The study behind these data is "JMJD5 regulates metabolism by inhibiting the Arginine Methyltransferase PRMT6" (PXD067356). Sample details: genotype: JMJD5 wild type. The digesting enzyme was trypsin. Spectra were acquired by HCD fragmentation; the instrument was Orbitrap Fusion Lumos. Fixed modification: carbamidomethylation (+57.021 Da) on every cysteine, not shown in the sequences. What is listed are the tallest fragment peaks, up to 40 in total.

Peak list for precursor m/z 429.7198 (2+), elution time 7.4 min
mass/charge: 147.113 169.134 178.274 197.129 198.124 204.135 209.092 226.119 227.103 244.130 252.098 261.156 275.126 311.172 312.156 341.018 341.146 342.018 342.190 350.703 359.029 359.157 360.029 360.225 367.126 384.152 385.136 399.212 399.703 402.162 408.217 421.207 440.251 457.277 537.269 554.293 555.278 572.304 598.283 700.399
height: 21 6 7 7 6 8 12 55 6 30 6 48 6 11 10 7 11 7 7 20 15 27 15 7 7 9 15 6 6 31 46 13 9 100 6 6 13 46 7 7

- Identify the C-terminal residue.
  That is lysine (K).

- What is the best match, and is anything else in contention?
  [Carbamyl]-DKDPVNK
Confidence in the match: probable
Runners-up: none found

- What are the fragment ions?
  457.277,y4
261.156,y2
572.304,y5
402.162,b3
244.130,y2-NH3
147.113,y1
350.703,y6++
385.136,b3-NH3
555.278,y5-NH3
421.207,precursor-NH3++
311.172,PVN internal
312.156,DPV internal
384.152,b3-H2O
440.251,y4-NH3
360.225,y3
598.283,b5
700.399,y6
197.129,PV internal
342.190,y6-NH3++
554.293,y5-H2O
169.134,PV-CO internal

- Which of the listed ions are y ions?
  y1, y2, y3, y4, y5 and y6.

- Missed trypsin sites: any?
  After K2; 1 in total.